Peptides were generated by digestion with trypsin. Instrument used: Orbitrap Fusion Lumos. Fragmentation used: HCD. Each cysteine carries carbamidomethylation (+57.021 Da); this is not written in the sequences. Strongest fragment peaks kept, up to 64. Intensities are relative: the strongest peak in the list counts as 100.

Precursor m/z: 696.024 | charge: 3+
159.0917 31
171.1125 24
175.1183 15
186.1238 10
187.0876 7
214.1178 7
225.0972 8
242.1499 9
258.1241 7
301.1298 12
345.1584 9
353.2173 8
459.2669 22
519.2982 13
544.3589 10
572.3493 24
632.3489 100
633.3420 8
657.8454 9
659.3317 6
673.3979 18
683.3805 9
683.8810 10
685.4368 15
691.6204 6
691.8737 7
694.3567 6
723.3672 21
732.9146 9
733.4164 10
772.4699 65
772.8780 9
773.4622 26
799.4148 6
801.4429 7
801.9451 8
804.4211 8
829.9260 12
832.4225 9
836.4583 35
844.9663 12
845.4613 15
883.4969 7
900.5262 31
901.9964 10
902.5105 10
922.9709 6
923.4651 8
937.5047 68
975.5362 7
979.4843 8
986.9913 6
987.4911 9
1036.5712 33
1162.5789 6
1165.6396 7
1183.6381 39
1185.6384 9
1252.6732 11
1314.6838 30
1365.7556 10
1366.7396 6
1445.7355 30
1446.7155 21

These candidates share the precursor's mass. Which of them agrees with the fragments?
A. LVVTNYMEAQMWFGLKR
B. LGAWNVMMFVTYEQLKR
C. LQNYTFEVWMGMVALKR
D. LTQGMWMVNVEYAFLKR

B, LGAWNVMMFVTYEQLKR. Counting the matched b and y ions gives 3 for A, 16 for B, 4 for C and 2 for D.

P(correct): 0.99
Assignments: 159.0917 (imm W); 171.1125 (b(2)); 175.1183 (y(1)); 242.1499 (b(3)); 345.1584 (internal NVM); 544.3589 (y(4)); 657.8454 (y(10)^2); 673.3979 (y(5)); 723.3672 (y(11)^2); 829.9260 (y(13)^2); 836.4583 (y(6)); 922.9709 (y(14)^2); 923.4651 (y(14)^2 iso1); 937.5047 (y(7)); 986.9913 (y(16)^2); 987.4911 (y(16)^2 iso1); 1036.5712 (y(8)); 1165.6396 (y(9)-H2O); 1183.6381 (y(9)); 1314.6838 (y(10)); 1445.7355 (y(11))